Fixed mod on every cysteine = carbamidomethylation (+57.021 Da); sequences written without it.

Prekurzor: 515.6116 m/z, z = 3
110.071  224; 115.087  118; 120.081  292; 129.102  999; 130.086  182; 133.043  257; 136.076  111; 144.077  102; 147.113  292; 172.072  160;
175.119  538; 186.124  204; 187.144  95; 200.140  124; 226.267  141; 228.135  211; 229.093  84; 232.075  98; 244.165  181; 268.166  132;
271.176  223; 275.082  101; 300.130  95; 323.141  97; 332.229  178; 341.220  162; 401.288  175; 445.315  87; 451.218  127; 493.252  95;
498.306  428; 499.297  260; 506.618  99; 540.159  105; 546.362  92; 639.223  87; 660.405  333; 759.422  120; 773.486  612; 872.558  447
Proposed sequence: NGGACNVVINTLGKK [0.99]
Mods: only the fixed ones | Theoretical neutral mass: 1543.8141 Da | Precursor mass error: -0.7 ppm | Share of listed intensity explained: 46% | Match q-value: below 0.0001
What each peak is:
- y1-H2O, 129.102
- y7, 773.486
- y8, 872.558
- y6, 660.405
- y1, 147.113
- immonium C(cam), 133.043
- y1-NH3, 130.086
- y3, 332.229
- b2, 172.072
- a2, 144.077
- b4, 300.130
- y5, 546.362
- y4, 445.315
- b3, 229.093

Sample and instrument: Protein digestion was performed with trypsin. Instrument: Orbitrap Exploris 480.